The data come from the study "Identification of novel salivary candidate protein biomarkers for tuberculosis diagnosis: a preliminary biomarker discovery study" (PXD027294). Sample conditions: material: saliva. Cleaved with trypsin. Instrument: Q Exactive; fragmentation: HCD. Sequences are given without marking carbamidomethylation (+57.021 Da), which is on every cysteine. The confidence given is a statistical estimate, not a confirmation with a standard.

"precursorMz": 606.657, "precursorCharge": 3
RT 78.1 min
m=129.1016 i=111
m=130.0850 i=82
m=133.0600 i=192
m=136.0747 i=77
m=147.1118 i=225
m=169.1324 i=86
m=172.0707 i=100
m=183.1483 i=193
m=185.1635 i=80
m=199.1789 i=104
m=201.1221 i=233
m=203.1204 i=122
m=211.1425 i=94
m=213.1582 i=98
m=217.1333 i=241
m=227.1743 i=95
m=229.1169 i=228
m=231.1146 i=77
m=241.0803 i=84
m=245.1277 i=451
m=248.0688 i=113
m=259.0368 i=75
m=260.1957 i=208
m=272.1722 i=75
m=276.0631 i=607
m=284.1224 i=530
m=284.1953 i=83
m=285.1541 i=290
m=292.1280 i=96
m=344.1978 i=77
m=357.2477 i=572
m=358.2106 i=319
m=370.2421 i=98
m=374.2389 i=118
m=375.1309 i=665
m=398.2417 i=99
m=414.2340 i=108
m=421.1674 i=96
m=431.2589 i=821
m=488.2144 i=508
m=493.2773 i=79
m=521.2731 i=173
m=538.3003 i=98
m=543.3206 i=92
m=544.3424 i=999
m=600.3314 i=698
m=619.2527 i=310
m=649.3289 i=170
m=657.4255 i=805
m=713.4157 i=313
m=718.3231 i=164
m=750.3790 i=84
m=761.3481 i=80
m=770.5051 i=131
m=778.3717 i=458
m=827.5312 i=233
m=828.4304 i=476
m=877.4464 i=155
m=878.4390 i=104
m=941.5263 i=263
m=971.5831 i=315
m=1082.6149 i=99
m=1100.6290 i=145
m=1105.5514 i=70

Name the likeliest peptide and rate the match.
DCVLMVEGSGLLLGNLK (high)

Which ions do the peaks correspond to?
y1-H2O (129.1016); y1-NH3 (130.0850); y1 (147.1118); internal-GN (172.0707); internal-VL-CO (185.1635); internal-LL-CO (199.1789); internal-VE-CO (201.1221); internal-MV-CO (203.1204); internal-VL (213.1582); internal-LL (227.1743); internal-VE (229.1169); internal-MV (231.1146); a2 (248.0688); y2 (260.1957); b2 (276.0631); internal-GLL (284.1953); internal-LGN (285.1541); internal-VLM (344.1978); y3 (374.2389); b3 (375.1309); y4-NH3 (414.2340); y4 (431.2589); b4 (488.2144); y5 (544.3424); b5 (619.2527); y6 (657.4255); b6 (718.3231); y7 (770.5051); y8 (827.5312); y10 (971.5831); y11-H2O (1082.6149); y11 (1100.6290)